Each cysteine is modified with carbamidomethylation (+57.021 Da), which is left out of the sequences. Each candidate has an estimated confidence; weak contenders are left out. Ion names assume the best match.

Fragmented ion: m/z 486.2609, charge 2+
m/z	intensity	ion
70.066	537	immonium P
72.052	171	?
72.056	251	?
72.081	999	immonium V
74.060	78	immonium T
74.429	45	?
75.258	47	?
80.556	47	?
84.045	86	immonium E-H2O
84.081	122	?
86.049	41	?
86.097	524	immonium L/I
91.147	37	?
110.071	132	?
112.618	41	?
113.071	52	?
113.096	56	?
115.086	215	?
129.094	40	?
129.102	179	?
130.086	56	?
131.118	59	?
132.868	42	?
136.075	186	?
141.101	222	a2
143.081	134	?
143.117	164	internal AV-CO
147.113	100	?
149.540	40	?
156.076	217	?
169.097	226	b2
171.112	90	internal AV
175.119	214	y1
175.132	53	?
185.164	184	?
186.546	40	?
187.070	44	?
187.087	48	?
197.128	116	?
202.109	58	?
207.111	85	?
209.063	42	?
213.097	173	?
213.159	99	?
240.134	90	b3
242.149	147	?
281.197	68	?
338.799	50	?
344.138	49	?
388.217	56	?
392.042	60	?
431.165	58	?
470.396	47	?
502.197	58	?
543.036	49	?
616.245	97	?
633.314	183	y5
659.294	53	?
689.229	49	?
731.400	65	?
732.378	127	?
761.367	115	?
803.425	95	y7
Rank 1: APAVTELDR (confidence 98%)
Formula: C41H70N12O15; Share of listed intensity explained: 44%; Bonds covered: 4 of 8; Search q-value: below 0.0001; Protein's organism: Nitrospira moscoviensis; Precursor neutral mass: 970.507 Da; Order taken from the database: A1-P2, T5-D8

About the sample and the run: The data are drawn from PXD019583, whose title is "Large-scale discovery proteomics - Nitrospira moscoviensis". Sample origin: Nitrospira moscoviensis. The peptides result from digestion with trypsin. Recorded on Q Exactive.